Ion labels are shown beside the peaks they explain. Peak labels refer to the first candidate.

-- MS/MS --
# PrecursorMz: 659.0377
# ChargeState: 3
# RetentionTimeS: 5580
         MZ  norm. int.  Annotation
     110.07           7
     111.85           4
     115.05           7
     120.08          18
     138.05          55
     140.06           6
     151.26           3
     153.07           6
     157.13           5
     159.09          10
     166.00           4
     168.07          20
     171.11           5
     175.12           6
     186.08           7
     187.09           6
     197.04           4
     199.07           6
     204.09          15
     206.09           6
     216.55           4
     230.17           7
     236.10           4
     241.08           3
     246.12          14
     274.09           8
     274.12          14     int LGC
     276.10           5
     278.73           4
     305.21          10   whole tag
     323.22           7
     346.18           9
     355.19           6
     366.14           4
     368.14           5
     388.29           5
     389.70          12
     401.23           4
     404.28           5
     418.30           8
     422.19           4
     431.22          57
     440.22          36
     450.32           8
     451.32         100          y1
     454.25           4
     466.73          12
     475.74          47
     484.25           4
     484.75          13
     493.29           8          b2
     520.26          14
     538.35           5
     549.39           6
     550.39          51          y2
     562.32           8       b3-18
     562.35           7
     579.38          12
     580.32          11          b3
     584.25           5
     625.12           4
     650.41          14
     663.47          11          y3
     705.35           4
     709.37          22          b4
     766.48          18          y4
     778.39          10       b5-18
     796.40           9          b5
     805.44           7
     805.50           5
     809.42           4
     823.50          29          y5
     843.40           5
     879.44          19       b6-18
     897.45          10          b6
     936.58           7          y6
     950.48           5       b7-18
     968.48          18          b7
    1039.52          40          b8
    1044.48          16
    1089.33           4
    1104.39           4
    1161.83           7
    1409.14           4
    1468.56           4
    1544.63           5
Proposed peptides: {"[TMTpro]-STSESTAALGCLVK[TMTpro]": "99%"}
Modified residues: a TMTpro tag on the N-terminus and a TMTpro tag on K14; Error: -2.0 ppm; Share of listed intensity explained: 39%; Backbone bonds with an ion: 12 of 13; Residues whose order the peaks leave open: S1-T2

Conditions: Species sampled: Homo sapiens. Proteins were digested with trypsin. Measured on Orbitrap Exploris 480 (HCD).